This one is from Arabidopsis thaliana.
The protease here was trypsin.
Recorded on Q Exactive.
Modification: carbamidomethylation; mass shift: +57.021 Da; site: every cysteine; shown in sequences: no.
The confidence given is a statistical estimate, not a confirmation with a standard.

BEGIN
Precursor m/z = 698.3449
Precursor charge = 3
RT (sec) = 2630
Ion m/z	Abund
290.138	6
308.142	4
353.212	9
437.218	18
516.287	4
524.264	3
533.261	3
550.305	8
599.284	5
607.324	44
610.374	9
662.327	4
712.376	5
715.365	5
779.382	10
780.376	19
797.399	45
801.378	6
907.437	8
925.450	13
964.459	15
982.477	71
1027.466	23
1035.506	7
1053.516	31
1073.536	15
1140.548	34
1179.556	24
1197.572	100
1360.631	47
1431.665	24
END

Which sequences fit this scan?
GNLLYTAYGSAGQW[+3.9949]GLFDR
Estimated probability: 90%
Competing matches: none

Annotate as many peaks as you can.
- y3, 437.218
- y4, 550.305
- y11++, 599.284
- y5, 607.324
- y6-H2O, 779.382
- y6-NH3, 780.376
- y6, 797.399
- y7-H2O, 907.437
- y7, 925.450
- y8-H2O, 964.459
- y8, 982.477
- y9-H2O, 1035.506
- y9, 1053.516
- y10, 1140.548
- y11-H2O, 1179.556
- y11, 1197.572
- y12, 1360.631
- y13, 1431.665

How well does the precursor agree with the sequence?
The deviation from the calculated m/z of 698.3411 is +5.5 ppm.

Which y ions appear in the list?
y3, y4, y5, y6, y7, y8, y9, y10, y11, y12 and y13.

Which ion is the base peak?
m/z 1197.572 corresponds to y11, i.e. the last 11 residues (GSAGQWGLFDR), charge 1+.